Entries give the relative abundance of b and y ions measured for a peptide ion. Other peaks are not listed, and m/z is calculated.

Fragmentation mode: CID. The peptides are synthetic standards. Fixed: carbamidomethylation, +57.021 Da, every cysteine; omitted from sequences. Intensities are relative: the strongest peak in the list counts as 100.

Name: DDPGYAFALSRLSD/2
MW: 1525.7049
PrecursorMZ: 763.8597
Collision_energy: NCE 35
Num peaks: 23
221.08 2 y2
334.16 4 y3
385.14 1 b4
490.26 12 y4
548.20 13 b5
577.29 22 y5
597.28 40 b11^2
600.31 1 y11^2
619.24 13 b6
648.83 100 y12^2
653.82 29 b12^2
690.38 18 y6
697.34 82 b13^2
706.35 3 y13^2
837.34 10 b8
908.48 17 y8
950.43 19 b9
979.52 19 y9
1037.46 10 b10
1142.58 1 y10
1193.56 20 b11
1199.61 1 y11
1306.64 21 b12

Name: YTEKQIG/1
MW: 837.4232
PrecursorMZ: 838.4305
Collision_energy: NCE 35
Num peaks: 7
317.18 1 y3
394.16 5 b3
445.28 5 y4
522.26 20 b4
574.32 6 y5
650.31 61 b5
763.40 100 b6

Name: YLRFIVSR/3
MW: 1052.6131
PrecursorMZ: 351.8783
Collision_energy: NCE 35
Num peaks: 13
175.12 5 y1
181.11 9 y3^2
217.13 2 b3^2
262.15 43 y2
277.15 16 b2
361.22 100 y3
389.24 82 y6^2
396.74 11 b6^2
433.26 11 b3
445.78 80 y7^2
474.30 2 y4
580.32 7 b4
693.41 9 b5

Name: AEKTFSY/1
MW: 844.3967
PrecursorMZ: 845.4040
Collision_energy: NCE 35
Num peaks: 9
269.11 3 y2
329.18 17 b3
416.18 3 y3
430.23 33 b4
517.23 6 y4
577.30 92 b5
645.32 54 y5
664.33 100 b6
774.37 4 y6

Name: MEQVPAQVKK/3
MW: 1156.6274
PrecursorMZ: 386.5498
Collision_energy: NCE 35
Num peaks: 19
147.11 5 y1
187.64 8 y3^2
251.67 2 y4^2
261.09 41 b2
275.21 2 y2
335.72 33 y6^2
374.28 21 y3
389.15 1 b3
449.28 100 y8^2
488.22 13 b4
502.33 8 y4
506.27 3 b9^2
513.80 84 y9^2
573.37 4 y5
585.27 2 b5
656.31 2 b6
670.42 26 y6
769.49 1 y7
883.43 1 b8

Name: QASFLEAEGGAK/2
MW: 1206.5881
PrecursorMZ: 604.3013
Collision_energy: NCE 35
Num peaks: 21
200.10 6 b2
275.17 2 y3
287.14 2 b3
331.16 4 y7^2
332.19 16 y4
387.70 2 y8^2
434.20 2 b4
461.24 29 y5
504.75 8 y10^2
532.27 69 y6
547.29 5 b5
661.32 100 y7
676.33 2 b6
747.37 1 b7
774.40 61 y8
876.41 2 b8
921.47 13 y9
990.45 2 b10
1008.50 30 y10
1061.49 2 b11
1079.54 2 y11

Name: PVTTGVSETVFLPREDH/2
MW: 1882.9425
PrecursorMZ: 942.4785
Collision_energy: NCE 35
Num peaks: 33
298.18 2 b3
399.22 2 b4
456.25 4 b5
555.31 11 b6
556.25 4 y4
557.29 2 y9^2
642.35 3 b7
653.30 100 y5
742.91 1 b14^2
743.37 4 y13^2
766.38 41 y6
771.39 8 b8
793.89 10 y14^2
807.43 2 b15^2
844.42 28 y15^2
864.94 23 b16^2
872.44 7 b9
893.95 4 y16^2
913.45 57 y7
971.50 8 b10
1012.52 18 y8
1113.57 25 y9
1118.57 18 b11
1231.66 27 b12
1242.61 13 y10
1329.64 46 y11
1428.71 6 y12
1484.81 2 b14
1485.73 10 y13
1586.78 5 y14
1613.85 4 b15
1687.83 3 y15
1728.88 13 b16

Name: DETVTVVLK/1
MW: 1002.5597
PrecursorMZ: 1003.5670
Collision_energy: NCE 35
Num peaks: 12
346.12 13 b3
359.27 39 y3
445.19 26 b4
458.33 32 y4
546.24 21 b5
559.38 66 y5
645.31 61 b6
658.45 18 y6
744.38 68 b7
759.50 58 y7
857.46 34 b8
888.54 100 y8

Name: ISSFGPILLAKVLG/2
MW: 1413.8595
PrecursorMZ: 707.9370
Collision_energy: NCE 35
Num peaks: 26
288.19 4 y3
413.79 3 y8^2
416.29 15 y4
435.22 3 b4
462.32 6 y9^2
487.32 25 y5
490.83 3 y10^2
492.25 5 b5
564.34 9 b11^2
589.30 6 b6
600.41 49 y6
607.88 10 y12^2
613.88 82 b12^2
651.40 11 y13^2
670.42 100 b13^2
713.49 10 y7
815.47 20 b8
826.58 3 y8
923.63 35 y9
928.55 15 b9
980.65 30 y10
999.59 13 b10
1127.72 22 y11
1214.75 8 y12
1226.75 56 b12
1301.78 2 y13